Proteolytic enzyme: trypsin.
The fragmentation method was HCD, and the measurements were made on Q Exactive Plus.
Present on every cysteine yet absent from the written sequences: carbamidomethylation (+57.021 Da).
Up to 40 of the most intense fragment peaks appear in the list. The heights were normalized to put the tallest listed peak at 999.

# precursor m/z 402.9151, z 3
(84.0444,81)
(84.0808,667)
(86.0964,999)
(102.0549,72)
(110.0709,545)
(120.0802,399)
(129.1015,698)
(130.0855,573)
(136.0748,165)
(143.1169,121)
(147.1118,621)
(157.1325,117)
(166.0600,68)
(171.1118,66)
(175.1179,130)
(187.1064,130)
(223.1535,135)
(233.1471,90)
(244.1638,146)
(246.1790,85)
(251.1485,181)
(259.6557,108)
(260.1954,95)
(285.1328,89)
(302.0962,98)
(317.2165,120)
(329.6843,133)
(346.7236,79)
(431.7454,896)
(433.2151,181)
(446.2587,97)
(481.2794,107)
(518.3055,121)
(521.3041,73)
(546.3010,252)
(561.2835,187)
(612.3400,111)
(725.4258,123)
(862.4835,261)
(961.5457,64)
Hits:
#1 HLNRLIDVVK - 0.99
Modified residues: none
Explained intensity: 63%
Bonds covered: 4 of 9
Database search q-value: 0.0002
Stretches of unproven order: H1-L2, N3-D7
Ion assignments: 84.0808 is imm K-NH3, 86.0964 is imm L/I, 110.0709 is imm H, 129.1015 is y1-H2O, 130.0855 is y1-NH3, 147.1118 is y1, 223.1535 is a2, 246.1790 is y2, 251.1485 is b2, 431.7454 is b7++, 481.2794 is b8++, 862.4835 is b7, 961.5457 is b8